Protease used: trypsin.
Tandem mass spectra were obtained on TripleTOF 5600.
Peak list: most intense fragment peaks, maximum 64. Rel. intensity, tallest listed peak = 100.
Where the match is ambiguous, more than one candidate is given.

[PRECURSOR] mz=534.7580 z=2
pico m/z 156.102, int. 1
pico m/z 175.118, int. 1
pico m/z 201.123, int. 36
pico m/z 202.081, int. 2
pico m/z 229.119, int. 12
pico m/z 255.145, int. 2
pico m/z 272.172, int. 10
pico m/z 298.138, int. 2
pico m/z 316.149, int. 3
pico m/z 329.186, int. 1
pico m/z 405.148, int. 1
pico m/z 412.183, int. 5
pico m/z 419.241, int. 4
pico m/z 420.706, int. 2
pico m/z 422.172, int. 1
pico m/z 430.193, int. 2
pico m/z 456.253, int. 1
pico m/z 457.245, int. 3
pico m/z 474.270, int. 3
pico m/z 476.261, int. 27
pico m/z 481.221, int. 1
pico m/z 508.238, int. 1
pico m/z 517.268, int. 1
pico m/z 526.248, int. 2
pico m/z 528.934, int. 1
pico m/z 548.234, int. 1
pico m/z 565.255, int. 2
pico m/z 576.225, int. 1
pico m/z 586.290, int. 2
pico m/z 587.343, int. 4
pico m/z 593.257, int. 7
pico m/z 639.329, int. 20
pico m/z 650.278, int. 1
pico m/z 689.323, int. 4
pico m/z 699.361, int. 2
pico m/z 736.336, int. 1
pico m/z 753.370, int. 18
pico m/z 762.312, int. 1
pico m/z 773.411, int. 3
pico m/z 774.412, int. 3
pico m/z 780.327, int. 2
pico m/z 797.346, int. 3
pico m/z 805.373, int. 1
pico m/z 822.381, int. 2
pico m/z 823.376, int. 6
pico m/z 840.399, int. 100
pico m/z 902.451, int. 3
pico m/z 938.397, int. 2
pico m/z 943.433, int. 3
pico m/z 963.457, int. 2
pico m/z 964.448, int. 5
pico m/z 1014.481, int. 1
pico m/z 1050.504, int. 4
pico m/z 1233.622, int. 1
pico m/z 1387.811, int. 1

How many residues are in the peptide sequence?
9 amino acid residues.

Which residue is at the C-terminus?
R, that is, arginine.

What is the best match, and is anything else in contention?
DISNYGFPR [99%]

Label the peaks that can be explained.
175.118  y1+
272.172  y2+
419.241  y3+
476.261  y4+
639.329  y5+
753.370  y6+
840.399  y7+
420.706  y7++
229.119  b2+
316.149  b3+
430.193  b4+
593.257  b5+
650.278  b6+
797.346  b7+
255.145  y2-NH3+
736.336  y6-NH3+
823.376  y7-NH3+
298.138  b3-H2O+
412.183  b4-H2O+
576.225  b5-NH3+
780.327  b7-NH3+
201.123  a2+
526.248  p-NH3++
202.081  internal SN

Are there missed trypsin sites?
None were missed.